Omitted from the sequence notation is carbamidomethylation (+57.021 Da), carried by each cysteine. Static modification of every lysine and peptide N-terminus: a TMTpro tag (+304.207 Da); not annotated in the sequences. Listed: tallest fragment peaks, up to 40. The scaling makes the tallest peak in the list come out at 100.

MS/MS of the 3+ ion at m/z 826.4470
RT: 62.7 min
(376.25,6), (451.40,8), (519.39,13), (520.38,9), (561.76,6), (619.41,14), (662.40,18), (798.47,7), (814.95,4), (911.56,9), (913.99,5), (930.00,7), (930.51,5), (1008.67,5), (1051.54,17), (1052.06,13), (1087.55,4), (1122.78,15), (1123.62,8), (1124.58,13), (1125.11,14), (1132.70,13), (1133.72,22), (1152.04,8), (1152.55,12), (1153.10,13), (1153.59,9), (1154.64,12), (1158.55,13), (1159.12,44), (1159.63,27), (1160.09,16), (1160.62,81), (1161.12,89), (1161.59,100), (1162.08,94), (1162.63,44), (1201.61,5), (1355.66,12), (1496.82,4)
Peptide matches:
#1 ASTSFLNESNPSYRPAK	90%
Modifications: only the fixed ones
Molecular formula: C97[13C]14H175N25[15N]4O34
Monoisotopic mass: 2476.3207 Da
Error: -0.6 ppm
Explained intensity: 18%
Bond coverage: 8 of 16
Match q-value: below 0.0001
Protein match: ABC-type dipeptide transport system, periplasmic component (KY5_2634, A0A291Q7R3)
Residues: 345-361
Measured neutral mass: 2476.319 Da
Stretches of unproven order: S2-S4, N7-E8, S9-N10, P11-R14, P15-A16
Peak labels: {"y9 2+": 662.40, "y16 2+": 1051.54, "y7": 1122.78, "y3": 619.41, "b8": 1154.64, "b10": 1355.66, "b6": 911.56, "y7 isotope": 1123.62, "y1": 451.40, "b14 2+": 930.00, "b5": 798.47, "y7 2+": 561.76, "b1": 376.25, "y13 2+": 913.99}

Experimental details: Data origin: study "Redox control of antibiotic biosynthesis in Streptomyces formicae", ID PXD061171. Organism of origin: Streptomyces formicae. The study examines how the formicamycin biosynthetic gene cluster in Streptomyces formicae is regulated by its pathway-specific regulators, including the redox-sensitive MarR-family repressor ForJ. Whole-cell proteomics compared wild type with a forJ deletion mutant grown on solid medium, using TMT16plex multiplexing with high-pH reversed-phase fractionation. The sample: material: whole-cell biomass; medium: SFM agar; time: 5 days growth. Protease for the digest: trypsin. Instrument = Orbitrap Eclipse; fragmentation = CID. Fragment tolerance: 0.5 m/z.